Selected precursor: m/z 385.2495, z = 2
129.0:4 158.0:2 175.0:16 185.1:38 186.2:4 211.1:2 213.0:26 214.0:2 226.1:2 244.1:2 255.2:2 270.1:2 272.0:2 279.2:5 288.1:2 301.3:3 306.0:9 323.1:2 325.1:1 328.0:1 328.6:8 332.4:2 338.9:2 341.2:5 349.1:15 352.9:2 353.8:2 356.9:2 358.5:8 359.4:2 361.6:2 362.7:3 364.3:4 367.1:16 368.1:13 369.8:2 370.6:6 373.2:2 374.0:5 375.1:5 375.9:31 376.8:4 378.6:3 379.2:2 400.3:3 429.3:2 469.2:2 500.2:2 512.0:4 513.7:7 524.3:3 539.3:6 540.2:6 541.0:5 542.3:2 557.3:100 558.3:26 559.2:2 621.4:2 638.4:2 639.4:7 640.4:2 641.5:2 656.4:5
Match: IVGAKPGK (high)
Modifications: none | Precursor mass error: -1.7 ppm | Explained intensity: 54% | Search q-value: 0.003 | Species: Thermaerobacillus caldiproteolyticus | Neutral mass: 768.484 Da | Stretches of unproven order: G3-A4, P6-K8
Ions assigned:
129.0 4 unassigned
158.0 2 unassigned
175.0 16 unassigned
185.1 38 a2+
186.2 4 unassigned
211.1 2 unassigned
213.0 26 b2+
214.0 2 unassigned
226.1 2 unassigned
244.1 2 unassigned
255.2 2 unassigned
270.1 2 unassigned
272.0 2 unassigned
279.2 5 unassigned
288.1 2 unassigned
301.3 3 y3+
306.0 9 unassigned
323.1 2 b4-H2O+
325.1 1 unassigned
328.0 1 unassigned
328.6 8 unassigned
332.4 2 unassigned
338.9 2 unassigned
341.2 5 b4+
349.1 15 unassigned
352.9 2 unassigned
353.8 2 unassigned
356.9 2 unassigned
358.5 8 unassigned
359.4 2 unassigned
361.6 2 unassigned
362.7 3 unassigned
364.3 4 unassigned
367.1 16 unassigned
368.1 13 unassigned
369.8 2 unassigned
370.6 6 unassigned
373.2 2 unassigned
374.0 5 unassigned
375.1 5 unassigned
375.9 31 parent-H2O++
376.8 4 unassigned
378.6 3 unassigned
379.2 2 unassigned
400.3 3 unassigned
429.3 2 unassigned
469.2 2 b5+
500.2 2 unassigned
512.0 4 unassigned
513.7 7 unassigned
524.3 3 unassigned
539.3 6 unassigned
540.2 6 unassigned
541.0 5 unassigned
542.3 2 unassigned
557.3 100 y6+
558.3 26 y6+ M+1
559.2 2 unassigned
621.4 2 unassigned
638.4 2 unassigned
639.4 7 y7-NH3+
640.4 2 y7-NH3+ M+1
641.5 2 unassigned
656.4 5 y7+

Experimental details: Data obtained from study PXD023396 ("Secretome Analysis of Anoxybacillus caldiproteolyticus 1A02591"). Species sampled: Thermaerobacillus caldiproteolyticus. Sample details: strain: 1A02591; material: culture supernatant (secretome); medium: casein medium (0.3% casein, 0.2% yeast extract, artificial seawater, pH 7.5); time: 12 h growth at 55°C; extract: TCA/acetone precipitated proteins, trypsin digest; genome: JAEILW000000000. Digestion enzyme: trypsin. Mass spectrometer LTQ Orbitrap Elite, fragmentation CID. Low-resolution MS/MS; allow 0.5 m/z on fragment masses.